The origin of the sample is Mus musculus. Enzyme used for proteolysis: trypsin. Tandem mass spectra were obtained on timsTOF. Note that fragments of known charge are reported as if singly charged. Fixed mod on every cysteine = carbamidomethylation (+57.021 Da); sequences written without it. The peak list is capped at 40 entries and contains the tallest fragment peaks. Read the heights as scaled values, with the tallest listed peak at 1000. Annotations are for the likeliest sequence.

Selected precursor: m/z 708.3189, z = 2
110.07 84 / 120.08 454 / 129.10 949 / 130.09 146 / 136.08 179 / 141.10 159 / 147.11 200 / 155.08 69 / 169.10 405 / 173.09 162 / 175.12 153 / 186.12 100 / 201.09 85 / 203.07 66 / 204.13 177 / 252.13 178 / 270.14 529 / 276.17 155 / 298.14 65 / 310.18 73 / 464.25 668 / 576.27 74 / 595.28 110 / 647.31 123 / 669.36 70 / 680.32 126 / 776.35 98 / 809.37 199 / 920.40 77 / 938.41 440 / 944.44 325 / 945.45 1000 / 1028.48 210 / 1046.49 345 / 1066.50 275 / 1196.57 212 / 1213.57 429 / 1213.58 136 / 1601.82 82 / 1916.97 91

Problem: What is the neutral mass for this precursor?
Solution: Take the m/z, subtract 1.00728, multiply what remains by 2, and you get 1414.623 Da.

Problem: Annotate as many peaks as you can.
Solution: 147.11: y1 +K, 310.18: y2 +Y, 464.25: y4 +PG, 680.32: y6 +SE, 809.37: y7 +E, 938.41: y8 +E, 1066.50: y9 +K, 1213.57: y10 +F, 203.07: b2 +SD, 129.10: y1-H2O, 130.09: y1-NH3, 920.40: y8-H2O, 120.08: immonium F, 136.08: immonium Y

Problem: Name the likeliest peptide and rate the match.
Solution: SDFKEESEPGYK
Conf.: very high

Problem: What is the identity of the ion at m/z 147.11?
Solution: You are looking at y1 at m/z 147.11, which corresponds to the last residue (K), charge 1+.

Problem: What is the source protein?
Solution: Glutamine--tRNA ligase (Qars1, Q8BML9), residues 617 to 628.